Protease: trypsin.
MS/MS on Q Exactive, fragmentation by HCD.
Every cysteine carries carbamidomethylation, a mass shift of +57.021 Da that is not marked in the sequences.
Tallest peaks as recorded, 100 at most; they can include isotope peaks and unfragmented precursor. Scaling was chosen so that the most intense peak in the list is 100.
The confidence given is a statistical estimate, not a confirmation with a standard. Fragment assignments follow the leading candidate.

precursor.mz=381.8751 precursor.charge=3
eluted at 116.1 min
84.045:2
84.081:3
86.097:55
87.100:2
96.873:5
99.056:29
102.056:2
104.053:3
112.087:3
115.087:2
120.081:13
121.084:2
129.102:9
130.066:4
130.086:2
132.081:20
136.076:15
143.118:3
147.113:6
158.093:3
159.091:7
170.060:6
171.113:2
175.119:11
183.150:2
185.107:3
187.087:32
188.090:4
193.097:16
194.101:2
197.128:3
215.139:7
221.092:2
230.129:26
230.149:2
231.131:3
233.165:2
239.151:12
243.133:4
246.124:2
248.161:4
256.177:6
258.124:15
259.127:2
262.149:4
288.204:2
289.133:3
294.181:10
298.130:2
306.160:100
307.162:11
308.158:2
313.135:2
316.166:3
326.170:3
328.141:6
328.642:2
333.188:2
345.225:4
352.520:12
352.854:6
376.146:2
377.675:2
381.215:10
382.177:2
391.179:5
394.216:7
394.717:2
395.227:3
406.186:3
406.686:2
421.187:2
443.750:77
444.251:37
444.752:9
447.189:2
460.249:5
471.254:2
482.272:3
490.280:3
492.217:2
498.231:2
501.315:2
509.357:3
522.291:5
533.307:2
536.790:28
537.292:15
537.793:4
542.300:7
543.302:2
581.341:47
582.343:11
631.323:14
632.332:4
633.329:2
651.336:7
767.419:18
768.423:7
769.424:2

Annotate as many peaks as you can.
175.119 -> y_1 +R, 306.160 -> y_2 +M, 421.187 -> y_3 +D, 631.323 -> y_5 +PL, 316.166 -> y_5^2+, 394.216 -> y_6^2+ +R, 443.750 -> y_7^2+ +V, 536.790 -> y_8^2+ +W, 258.124 -> b_2 +AW, 158.093 -> y_1-NH3, 289.133 -> y_2-NH3, 230.129 -> a_2, 256.177 -> internal VR, 326.170 -> internal PLD, 482.272 -> internal RPLD, 86.097 -> Imm-L/I, 104.053 -> Imm-M, 112.087 -> Imm-R-NH3, 159.091 -> Imm-W, 87.100 -> Imm-L/I 13C, 231.131 -> a_2 13C, 259.127 -> b_2 13C, 307.162 -> y_2 13C, 394.717 -> y_6^2+ 13C, 444.251 -> y_7^2+ 13C, 444.752 -> y_7^2+ 13C2, 537.292 -> y_8^2+ 13C, 537.793 -> y_8^2+ 13C2, 632.332 -> y_5 13C

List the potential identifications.
#1 AWVRPLDMR	99%

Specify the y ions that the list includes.
y1, y2, y3, y5, y6, y7 and y8.

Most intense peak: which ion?
m/z 306.160 is labelled y_2, which refers to the last 2 residues (MR), charge 1+.

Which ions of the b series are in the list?
b2.